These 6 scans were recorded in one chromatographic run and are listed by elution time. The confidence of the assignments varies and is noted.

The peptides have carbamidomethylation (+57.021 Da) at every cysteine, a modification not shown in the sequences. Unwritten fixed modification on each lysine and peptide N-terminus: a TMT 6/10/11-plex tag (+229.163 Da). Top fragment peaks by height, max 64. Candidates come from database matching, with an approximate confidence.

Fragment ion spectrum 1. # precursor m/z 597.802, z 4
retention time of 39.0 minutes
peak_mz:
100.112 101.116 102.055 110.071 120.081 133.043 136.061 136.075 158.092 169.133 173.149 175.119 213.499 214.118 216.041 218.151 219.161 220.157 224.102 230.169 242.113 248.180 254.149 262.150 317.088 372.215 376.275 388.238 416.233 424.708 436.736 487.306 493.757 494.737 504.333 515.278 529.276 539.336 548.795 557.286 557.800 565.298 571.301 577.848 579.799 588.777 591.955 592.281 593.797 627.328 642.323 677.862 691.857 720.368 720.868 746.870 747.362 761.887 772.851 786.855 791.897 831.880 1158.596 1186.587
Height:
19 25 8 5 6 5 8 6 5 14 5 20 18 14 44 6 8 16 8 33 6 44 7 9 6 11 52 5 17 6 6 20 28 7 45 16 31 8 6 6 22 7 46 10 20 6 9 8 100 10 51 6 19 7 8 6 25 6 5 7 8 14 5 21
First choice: LREDENAEPVGTTY(ph)QK [0.99]
Peak labels: immonium E 102.055 | immonium Y 136.075 | immonium Y(ph) 216.041 | whole tag 230.169 | internal PVG 254.149 | b4 2+ 372.215 | y1 376.275 | y4 2+ 424.708 | b5 2+ 436.736 | y2-NH3 487.306 | b6 2+ 493.757 | y6-H2O 2+ 494.737 | y2 504.333 | b7 2+ 529.276 | b8 2+ 593.797 | b9 2+ 642.323 | b10 2+ 691.857 | b11 2+ 720.368 | b11 2+ isotope 720.868 | y3 747.362 | b12-H2O 2+ 761.887 | a8 1158.596 | b8 1186.587

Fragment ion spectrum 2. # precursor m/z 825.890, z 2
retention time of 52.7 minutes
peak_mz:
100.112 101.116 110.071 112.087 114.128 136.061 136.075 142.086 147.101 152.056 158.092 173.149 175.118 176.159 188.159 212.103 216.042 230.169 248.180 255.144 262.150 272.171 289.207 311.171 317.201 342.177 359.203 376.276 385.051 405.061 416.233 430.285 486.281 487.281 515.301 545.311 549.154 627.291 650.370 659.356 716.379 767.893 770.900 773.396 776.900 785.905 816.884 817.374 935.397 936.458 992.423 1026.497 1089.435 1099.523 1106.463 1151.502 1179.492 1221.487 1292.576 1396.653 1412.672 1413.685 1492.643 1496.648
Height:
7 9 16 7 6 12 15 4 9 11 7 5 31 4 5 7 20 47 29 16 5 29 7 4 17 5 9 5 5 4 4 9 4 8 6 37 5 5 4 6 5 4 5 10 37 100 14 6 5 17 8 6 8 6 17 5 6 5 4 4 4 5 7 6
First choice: SLDNGGYY(ph)ISPR [0.95]
Peak labels: immonium R-NH3 112.087 | immonium Y 136.075 | y1-NH3 158.092 | y1 175.118 | immonium Y(ph) 216.042 | whole tag 230.169 | y2-NH3 255.144 | y2 272.171 | a1 289.207 | b1 317.201 | y3-NH3 342.177 | y3 359.203 | b2 430.285 | b3 545.311 | b4 659.356 | b5 716.379 | b6 773.396 | p-H3PO4 2+ 776.900 | p-H2O 2+ 816.884 | p-NH3 2+ 817.374 | y7 935.397 | b7 936.458 | y8 992.423 | y9-NH3 1089.435 | y9 1106.463 | b8 1179.492 | y10 1221.487 | b9 1292.576

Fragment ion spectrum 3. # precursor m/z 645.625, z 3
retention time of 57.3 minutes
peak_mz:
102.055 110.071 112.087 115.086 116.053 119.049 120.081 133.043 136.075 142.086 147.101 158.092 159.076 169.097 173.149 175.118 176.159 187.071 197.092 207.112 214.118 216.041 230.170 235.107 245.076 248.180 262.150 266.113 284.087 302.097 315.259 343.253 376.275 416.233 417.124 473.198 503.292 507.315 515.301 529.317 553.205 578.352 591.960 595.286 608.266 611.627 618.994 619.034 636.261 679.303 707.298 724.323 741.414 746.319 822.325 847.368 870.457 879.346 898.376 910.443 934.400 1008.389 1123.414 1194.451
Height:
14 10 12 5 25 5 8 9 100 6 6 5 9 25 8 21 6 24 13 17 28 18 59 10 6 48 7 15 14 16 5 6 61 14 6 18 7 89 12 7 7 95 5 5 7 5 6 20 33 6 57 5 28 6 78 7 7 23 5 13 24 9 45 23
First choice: Y(ph)YADGEDAYAMK [0.98]
Peak labels: immonium E 102.055 | immonium Y 136.075 | internal AD-CO 159.076 | internal AD 187.071 | internal YA-CO 207.112 | immonium Y(ph) 216.041 | whole tag 230.170 | internal YA 235.107 | internal ED 245.076 | internal DGE-H2O 284.087 | internal DGE 302.097 | y1 376.275 | internal DGED 417.124 | b1 473.198 | y2 507.315 | y3 578.352 | a2 608.266 | b2 636.261 | a3 679.303 | b3 707.298 | y4 741.414 | b4 822.325 | b5 879.346 | y6-NH3 910.443 | b6 1008.389 | b7 1123.414 | b8 1194.451

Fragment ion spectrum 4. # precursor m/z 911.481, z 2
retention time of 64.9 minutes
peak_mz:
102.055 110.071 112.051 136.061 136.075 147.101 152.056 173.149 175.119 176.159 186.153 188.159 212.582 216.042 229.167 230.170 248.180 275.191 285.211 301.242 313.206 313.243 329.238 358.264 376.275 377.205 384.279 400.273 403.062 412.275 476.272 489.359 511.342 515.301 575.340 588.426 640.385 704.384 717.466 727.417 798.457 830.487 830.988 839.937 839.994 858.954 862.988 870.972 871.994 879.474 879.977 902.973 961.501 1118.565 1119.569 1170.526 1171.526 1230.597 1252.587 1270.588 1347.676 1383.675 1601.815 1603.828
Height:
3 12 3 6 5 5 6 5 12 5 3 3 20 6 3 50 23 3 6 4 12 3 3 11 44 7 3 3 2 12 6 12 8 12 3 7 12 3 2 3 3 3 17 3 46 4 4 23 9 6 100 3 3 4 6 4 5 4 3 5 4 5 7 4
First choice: M(ox)VVESAY(ph)EVIK [0.75] / M(ox)VVES(ph)AYEVIK [0.25]
The doubt is over which residue is modified.
Peak labels (first sequence): immonium E 102.055 | immonium Y 136.075 | immonium Y(ph) 216.042 | whole tag 230.170 | y1-H2O 358.264 | y1 376.275 | b1 377.205 | b2-CH4SO 412.275 | b2 476.272 | y2 489.359 | b3-CH4SO 511.342 | b3 575.340 | y3 588.426 | b4-CH4SO 640.385 | b4 704.384 | y4 717.466 | b5-CH4SO 727.417 | b6-CH4SO 798.457 | p-CH4SO 2+ 879.474 | y7 1118.565 | b8-CH4SO 1170.526 | b8-CH4SO isotope 1171.526

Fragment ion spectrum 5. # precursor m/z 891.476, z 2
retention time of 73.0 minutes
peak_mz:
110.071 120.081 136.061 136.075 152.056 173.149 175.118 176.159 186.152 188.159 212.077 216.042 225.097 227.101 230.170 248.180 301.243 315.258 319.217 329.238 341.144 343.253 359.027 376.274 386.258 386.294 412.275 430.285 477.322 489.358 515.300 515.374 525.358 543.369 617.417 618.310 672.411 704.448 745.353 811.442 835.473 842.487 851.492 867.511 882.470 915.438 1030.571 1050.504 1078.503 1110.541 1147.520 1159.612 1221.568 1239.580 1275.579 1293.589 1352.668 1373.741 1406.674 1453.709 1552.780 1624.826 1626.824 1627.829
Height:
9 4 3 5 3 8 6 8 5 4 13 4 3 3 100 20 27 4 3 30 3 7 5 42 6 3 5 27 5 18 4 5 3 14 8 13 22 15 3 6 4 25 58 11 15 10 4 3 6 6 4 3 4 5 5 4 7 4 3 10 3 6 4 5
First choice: VTIEY(ph)YSQLK [0.95]
Peak labels: immonium Y 136.075 | immonium Y(ph) 216.042 | whole tag 230.170 | a1 301.243 | b1 329.238 | y1 376.274 | b2-H2O 412.275 | b2 430.285 | y2 489.358 | a3 515.374 | b3-H2O 525.358 | b3 543.369 | y3 617.417 | b4 672.411 | y4 704.448 | p-H3PO4 2+ 842.487 | y5 867.511 | p-H2O 2+ 882.470 | b5 915.438 | a6 1050.504 | b6 1078.503 | y6 1110.541 | b7-H2O 1147.520 | y7-H2O 1221.568 | y7 1239.580 | b8-H2O 1275.579 | b8 1293.589 | y8 1352.668 | b9 1406.674 | y9 1453.709

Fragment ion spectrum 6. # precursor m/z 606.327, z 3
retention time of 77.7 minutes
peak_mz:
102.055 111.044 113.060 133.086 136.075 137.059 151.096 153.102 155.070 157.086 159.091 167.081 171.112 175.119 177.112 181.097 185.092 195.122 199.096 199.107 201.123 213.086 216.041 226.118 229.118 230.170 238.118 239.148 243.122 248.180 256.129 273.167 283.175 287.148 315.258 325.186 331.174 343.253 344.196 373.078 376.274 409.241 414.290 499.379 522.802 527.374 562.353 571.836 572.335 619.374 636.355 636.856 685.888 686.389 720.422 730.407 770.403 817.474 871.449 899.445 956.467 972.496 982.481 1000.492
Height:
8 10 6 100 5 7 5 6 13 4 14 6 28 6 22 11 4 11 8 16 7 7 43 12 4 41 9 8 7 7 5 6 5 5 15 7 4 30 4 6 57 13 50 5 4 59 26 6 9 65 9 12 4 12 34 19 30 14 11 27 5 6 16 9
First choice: IALY(ph)ETPTGWK [0.99]
Peak labels: immonium E 102.055 | immonium Y 136.075 | immonium W 159.091 | internal TP-CO 171.112 | internal TP-H2O 181.097 | internal TP 199.107 | immonium Y(ph) 216.041 | whole tag 230.170 | internal PTG-H2O 238.118 | internal PTG 256.129 | y2-NH3 2+ 273.167 | a1 315.258 | b1 343.253 | internal Y(ph)E 373.078 | y1 376.274 | y5 2+ 409.241 | b2 414.290 | a3 499.379 | b3 527.374 | y2 562.353 | y3 619.374 | y4 720.422 | b4 770.403 | y5 817.474 | a5 871.449 | b5 899.445 | a6 972.496 | b6-H2O 982.481 | b6 1000.492

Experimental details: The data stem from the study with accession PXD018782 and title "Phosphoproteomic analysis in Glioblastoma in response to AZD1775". This one is from Homo sapiens. Sample details: strain: patient-derived xenograft line GBM12; material: glioblastoma xenograft tumour tissue; health: glioblastoma; method: TMT10plex labelling. Protein digestion was performed with trypsin. Peptide fragmentation: HCD.